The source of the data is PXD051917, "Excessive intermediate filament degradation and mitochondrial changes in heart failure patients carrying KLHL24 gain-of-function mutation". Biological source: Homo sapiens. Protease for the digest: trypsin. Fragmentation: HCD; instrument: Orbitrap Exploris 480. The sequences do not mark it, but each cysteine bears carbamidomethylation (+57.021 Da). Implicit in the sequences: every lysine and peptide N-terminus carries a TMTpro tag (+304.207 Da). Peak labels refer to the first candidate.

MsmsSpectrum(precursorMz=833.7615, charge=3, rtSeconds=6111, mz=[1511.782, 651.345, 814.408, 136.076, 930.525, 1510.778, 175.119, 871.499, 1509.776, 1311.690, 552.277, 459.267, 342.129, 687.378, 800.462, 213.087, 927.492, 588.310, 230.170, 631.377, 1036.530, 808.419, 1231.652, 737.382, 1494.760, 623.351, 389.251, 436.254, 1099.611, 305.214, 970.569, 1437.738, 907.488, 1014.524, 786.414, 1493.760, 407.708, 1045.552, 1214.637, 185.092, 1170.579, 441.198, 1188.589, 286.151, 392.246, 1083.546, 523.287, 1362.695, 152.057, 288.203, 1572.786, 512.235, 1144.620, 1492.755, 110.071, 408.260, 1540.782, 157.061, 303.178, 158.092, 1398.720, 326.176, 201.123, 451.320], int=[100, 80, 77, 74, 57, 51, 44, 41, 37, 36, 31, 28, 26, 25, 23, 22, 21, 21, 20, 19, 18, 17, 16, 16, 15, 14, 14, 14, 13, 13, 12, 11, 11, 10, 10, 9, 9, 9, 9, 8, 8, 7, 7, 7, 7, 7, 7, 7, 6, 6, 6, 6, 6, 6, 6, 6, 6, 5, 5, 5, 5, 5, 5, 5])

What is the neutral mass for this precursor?
Evaluating 3 × (m/z − 1.00728) gives 2498.263 Da.

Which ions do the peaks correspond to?
mz,ion
175.119,y1
303.178,y2
459.267,y4
588.310,y5
687.378,y6
800.462,y7
871.499,y8
436.254,y8²⁺
970.569,y9
1099.611,y10
1214.637,y11
1311.690,y12
1398.720,y13
1572.786,y15
392.246,b1
552.277,b2
651.345,b3
814.408,b4
927.492,b5
1014.524,b6
1188.589,b8
158.092,y1-NH3
286.151,y2-NH3
1083.546,b7-H2O
1170.579,b8-H2O
623.351,a3
786.414,a4
185.092,internal-SP
201.123,internal-IS
213.087,internal-PD
342.129,internal-PDE
441.198,internal-PDEV
512.235,internal-PDEVA
136.076,imm Y
305.214,whole tag

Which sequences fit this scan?
SCVYISSSPDEVALVEGVQR
Posterior probability: 0.99
Close rivals: n/a
Further peaks fit a co-eluting peptide: MSVDAVEIETLR (2+), giving y2 288.203, y3 389.251, b2 523.287, y5 631.377, b4 737.382, b5 808.419, b6 907.488, y8 930.525, b7 1036.530, y9 1045.552, y10 1144.620, y11 1231.652